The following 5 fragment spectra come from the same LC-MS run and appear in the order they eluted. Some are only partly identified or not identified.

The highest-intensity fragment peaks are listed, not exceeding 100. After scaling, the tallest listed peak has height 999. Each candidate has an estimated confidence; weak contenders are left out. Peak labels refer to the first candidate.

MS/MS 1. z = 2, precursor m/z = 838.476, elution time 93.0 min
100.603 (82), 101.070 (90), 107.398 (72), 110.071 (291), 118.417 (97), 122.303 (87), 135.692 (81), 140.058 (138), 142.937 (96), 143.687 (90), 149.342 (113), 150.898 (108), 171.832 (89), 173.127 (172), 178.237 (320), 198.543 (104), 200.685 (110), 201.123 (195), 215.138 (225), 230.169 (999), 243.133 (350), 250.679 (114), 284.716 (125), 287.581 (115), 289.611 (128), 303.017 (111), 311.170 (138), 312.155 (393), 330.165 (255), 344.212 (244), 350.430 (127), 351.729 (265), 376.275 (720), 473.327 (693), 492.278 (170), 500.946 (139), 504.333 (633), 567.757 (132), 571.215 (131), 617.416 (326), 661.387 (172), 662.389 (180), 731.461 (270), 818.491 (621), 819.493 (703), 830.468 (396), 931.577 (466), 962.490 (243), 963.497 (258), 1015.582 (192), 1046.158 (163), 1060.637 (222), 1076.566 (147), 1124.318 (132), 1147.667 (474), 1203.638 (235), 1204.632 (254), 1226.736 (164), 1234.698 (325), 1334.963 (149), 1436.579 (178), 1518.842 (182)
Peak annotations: intact tag at 230.169 | y1+ at 376.275 | y2+ at 473.327 | b7+ isotope at 963.497 | b9+ isotope at 1204.632 | b1+ at 344.212 | b7+ at 962.490 | b9+ at 1203.638 | y7+ at 1015.582 | b4+ at 661.387 | immonium Q at 101.070
Proposed sequence: [TMT6plex]-NFGIGQ[Deamidated]DIQPK[TMT6plex]
ID confidence: 0.75
Alternative assignments: [TMT6plex]-NFGIGQDIQ[Deamidated]PK[TMT6plex] (prob. 0.15)

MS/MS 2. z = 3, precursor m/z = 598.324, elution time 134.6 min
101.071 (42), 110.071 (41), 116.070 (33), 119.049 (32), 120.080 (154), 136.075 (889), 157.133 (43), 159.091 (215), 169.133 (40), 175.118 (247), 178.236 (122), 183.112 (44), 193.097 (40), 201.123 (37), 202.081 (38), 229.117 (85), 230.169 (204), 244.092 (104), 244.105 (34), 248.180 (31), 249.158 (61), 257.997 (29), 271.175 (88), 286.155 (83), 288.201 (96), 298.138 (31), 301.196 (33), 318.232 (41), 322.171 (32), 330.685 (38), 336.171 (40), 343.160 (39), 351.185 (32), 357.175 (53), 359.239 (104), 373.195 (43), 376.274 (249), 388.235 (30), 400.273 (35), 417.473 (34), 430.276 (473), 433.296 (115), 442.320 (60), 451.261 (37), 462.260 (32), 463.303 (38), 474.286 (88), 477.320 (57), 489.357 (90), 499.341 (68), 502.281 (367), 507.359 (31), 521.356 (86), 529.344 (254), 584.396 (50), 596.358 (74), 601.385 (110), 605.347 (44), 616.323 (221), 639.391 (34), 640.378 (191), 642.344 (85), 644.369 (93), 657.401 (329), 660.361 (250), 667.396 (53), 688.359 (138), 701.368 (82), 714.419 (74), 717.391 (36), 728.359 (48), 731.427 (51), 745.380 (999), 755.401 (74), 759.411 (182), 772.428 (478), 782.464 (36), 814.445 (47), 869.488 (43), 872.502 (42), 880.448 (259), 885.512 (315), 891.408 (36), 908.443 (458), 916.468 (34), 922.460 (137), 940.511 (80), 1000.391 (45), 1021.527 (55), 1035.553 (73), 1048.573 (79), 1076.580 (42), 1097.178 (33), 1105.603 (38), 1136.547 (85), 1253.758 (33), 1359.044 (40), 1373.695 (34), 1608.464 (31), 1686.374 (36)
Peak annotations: b5+ at 745.380 | immonium Y at 136.075 | y7+ at 772.428 | y4+ at 430.276 | b6+ at 908.443 | b3+ at 502.281 | y6+ at 657.401 | y8+ at 885.512 | a6+ at 880.448 | y5+ at 529.344 | a4+ at 660.361 | y1+ at 175.118 | immonium W at 159.091 | intact tag at 230.169 | y6-NH3+ at 640.378 | b4+ at 688.359 | y3+ at 359.239 | int DQ at 244.092 | y2+ at 288.201 | a3+ at 474.286 | y2-NH3+ at 271.175 | b8+ at 1136.547 | int LD at 229.117 | y9+ at 1048.573 | y7-NH3+ at 755.401 | b7+ at 1021.527 | int LDQ at 357.175 | b5-NH3+ at 728.359 | immonium Q at 101.071 | int DQV at 343.160 | y10+ at 1105.603 | int LD-CO at 201.123 | b6-NH3+ at 891.408 | int WG at 244.105 | b2+ at 388.235
Proposed sequence: [TMT6plex]-TGNWGYLDQVAALR
ID confidence: 0.99

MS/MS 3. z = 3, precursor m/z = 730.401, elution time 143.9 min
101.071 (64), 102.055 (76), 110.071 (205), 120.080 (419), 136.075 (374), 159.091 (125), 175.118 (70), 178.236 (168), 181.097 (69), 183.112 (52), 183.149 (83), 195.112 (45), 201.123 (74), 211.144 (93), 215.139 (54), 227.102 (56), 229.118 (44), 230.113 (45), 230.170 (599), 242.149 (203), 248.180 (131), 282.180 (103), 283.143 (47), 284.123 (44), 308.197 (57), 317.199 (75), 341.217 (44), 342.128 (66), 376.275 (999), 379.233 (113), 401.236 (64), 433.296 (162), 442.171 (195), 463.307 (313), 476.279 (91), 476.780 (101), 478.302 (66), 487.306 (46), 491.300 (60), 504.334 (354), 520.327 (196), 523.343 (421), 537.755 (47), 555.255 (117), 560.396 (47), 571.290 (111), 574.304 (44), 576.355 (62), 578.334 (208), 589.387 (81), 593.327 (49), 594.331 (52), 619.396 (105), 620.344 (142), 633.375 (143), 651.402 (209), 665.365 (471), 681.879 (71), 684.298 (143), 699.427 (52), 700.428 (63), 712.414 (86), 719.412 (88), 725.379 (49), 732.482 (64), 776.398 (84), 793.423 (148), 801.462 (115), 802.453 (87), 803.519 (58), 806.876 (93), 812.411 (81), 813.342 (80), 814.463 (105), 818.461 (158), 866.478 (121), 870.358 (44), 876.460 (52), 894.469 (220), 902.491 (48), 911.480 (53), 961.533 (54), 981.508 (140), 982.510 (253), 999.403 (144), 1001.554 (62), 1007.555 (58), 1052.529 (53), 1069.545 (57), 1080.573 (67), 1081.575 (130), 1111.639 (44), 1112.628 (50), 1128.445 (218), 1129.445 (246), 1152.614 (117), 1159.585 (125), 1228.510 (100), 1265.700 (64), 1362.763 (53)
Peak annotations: y1+ at 376.275 | intact tag at 230.170 | y4+ at 665.365 | y2+ at 463.307 | y6+ at 894.469 | y3+ at 578.334 | b2+ at 242.149 | y5+ at 793.423 | y5-NH3+ at 776.398 | b7+ at 812.411 | immonium E at 102.055 | immonium Q at 101.071 | y7+ at 1007.555 | b10+ at 1069.545 | b10-NH3+ at 1052.529 | b8+ at 911.480 | y6-H2O+ at 876.460 | b3+ at 341.217
Proposed sequence: LQVELDNVTGLLTQSDSK[TMT6plex]
ID confidence: 0.99

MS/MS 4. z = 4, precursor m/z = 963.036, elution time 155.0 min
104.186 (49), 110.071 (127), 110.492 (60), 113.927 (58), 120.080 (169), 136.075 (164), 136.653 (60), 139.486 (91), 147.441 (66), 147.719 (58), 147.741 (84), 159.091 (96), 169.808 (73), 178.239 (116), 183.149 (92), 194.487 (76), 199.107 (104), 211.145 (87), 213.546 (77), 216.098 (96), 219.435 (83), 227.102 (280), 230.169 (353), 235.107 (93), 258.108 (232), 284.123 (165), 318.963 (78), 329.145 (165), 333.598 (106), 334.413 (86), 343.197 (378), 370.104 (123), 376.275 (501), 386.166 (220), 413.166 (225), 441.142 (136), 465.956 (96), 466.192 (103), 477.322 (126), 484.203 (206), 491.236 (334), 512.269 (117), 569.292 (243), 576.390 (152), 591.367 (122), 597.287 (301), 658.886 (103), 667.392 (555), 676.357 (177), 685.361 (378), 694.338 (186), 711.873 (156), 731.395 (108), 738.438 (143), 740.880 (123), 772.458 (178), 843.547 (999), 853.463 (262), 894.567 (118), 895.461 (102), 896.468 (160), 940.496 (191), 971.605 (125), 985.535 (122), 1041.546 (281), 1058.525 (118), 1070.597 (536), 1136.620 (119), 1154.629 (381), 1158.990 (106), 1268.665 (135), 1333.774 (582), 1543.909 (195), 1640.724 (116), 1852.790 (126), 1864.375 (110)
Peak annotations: y6+ at 843.547 | y11+ at 1333.774 | y11++ at 667.392 | y19++ at 1070.597 | y1+ at 376.275 | b8+ at 1154.629 | int TAGL at 343.197 | intact tag at 230.169 | int PGAHQ at 491.236 | int PEGEAL at 597.287 | b7+ at 1041.546 | int PE at 227.102 | b5+ at 853.463 | int GEA at 258.108 | int PEGE at 413.166 | int PEGEA at 484.203 | y13+ at 1543.909 | b6+ at 940.496 | y13++ at 772.458 | immonium F at 120.080 | int PEG at 284.123 | y3+ at 576.390 | b4+ at 738.438 | b9+ at 1268.665 | immonium H at 110.071 | y2+ at 477.322 | y7+ at 971.605 | b3+ at 591.367 | b8-H2O+ at 1136.620 | int PE-CO at 199.107 | int NT at 216.098 | int LP-CO at 183.149 | int LP at 211.145
Proposed sequence: [TMT6plex]-LTFFN[Deamidated]STLNTAGLVPEGEALPIPGAHQPGIVTK[TMT6plex]
ID confidence: 0.90

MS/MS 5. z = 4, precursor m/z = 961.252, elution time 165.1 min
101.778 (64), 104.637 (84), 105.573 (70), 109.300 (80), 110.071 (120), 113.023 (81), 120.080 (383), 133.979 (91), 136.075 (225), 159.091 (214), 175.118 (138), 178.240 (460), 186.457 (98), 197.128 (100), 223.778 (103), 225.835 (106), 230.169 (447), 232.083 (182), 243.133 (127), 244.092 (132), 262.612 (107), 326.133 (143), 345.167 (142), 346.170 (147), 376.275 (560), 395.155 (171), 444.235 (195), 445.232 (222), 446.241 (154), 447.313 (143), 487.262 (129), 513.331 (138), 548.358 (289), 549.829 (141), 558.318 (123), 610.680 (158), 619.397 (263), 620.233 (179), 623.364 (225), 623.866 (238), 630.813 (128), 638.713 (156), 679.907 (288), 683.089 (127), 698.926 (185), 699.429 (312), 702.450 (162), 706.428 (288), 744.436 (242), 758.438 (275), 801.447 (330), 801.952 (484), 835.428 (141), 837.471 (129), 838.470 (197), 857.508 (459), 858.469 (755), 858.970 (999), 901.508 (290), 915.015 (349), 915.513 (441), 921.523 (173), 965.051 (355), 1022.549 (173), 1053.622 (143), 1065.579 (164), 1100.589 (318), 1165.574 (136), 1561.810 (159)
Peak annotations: b11++ isotope at 858.970 | b11++ at 858.469 | y1+ at 376.275 | b10++ isotope at 801.952 | intact tag at 230.169 | b12++ isotope at 915.513 | immonium F at 120.080 | b12++ at 915.015 | b10++ at 801.447 | y3+ at 548.358 | y5+ at 706.428 | b8++ at 679.907 | y4+ at 619.397 | b7++ isotope at 623.866 | b7++ at 623.364 | y8+ at 1022.549 | b2+ at 702.450 | y2+ at 447.313 | b6++ at 549.829 | y6+ at 837.471
Proposed sequence: [TMT6plex]-K[TMT6plex]DPEGLFLQDNIVAEFSVDEN[Deamidated]GQMSATAK[TMT6plex]
ID confidence: 0.40
Alternative assignments: [TMT6plex]-K[TMT6plex]DPEGLFLQDN[Deamidated]IVAEFSVDENGQMSATAK[TMT6plex] (prob. 0.30); [TMT6plex]-K[TMT6plex]DPEGLFLQ[Deamidated]DNIVAEFSVDENGQMSATAK[TMT6plex] (prob. 0.15); [TMT6plex]-K[TMT6plex]DPEGLFLQDNIVAEFSVDENGQMSATAK[TMT6plex] picked at isotope +1 (prob. 0.10)

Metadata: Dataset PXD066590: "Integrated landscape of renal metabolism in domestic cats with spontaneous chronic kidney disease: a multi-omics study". Sample origin: Felis catus. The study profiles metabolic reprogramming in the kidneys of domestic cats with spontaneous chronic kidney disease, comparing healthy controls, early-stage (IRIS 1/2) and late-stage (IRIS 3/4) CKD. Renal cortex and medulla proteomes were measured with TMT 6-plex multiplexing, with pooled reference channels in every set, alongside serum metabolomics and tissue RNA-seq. Conditions of this sample: material: kidney cortex. Protease used: trypsin. Tandem mass spectra were obtained on Orbitrap Fusion Lumos.